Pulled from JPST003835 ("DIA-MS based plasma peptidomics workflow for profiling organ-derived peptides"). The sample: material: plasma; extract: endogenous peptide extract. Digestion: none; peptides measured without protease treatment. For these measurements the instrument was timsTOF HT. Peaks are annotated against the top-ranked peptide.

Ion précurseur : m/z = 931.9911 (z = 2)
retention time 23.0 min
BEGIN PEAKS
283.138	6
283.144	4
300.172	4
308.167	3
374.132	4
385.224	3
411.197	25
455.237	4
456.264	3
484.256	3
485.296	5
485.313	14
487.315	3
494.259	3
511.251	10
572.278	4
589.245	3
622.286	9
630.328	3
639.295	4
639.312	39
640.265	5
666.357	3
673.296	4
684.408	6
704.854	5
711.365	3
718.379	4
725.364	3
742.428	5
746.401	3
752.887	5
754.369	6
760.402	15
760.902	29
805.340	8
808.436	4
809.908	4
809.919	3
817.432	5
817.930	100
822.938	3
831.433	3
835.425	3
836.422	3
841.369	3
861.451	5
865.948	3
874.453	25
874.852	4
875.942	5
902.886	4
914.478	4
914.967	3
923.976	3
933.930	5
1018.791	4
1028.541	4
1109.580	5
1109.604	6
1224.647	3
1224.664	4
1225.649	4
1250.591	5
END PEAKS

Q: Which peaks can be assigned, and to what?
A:
y15++: 817.930
b6: 639.312
y14-NH3++: 760.902
int. PGQQ: 411.197
b16++: 874.453
y14-H2O++: 760.402
y4: 485.313
b5: 511.251
b6-NH3: 622.286
int. PGQ: 283.138
y10-H2O: 1109.604
y6: 684.408
b12: 1250.591
b8-H2O: 817.432
y11: 1224.664
y9: 1028.541
int. QQK: 385.224
b8: 835.425
b8 13C: 836.422
b16-NH3++: 865.948

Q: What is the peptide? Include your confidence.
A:
1) DLPGQQPVSEQAQQKLP - almost certain

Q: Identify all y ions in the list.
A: y4, y6, y9, y11 and y15.

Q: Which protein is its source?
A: Alpha-2-antiplasmin (Serpinf2, Q61247), residues 29 to 45.

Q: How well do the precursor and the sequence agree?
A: With a calculated m/z of 931.9840, the error comes to +7.6 ppm.

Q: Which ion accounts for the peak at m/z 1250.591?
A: The ion b12 accounts for m/z 1250.591: the first 12 residues (DLPGQQPVSEQA), charge 1+.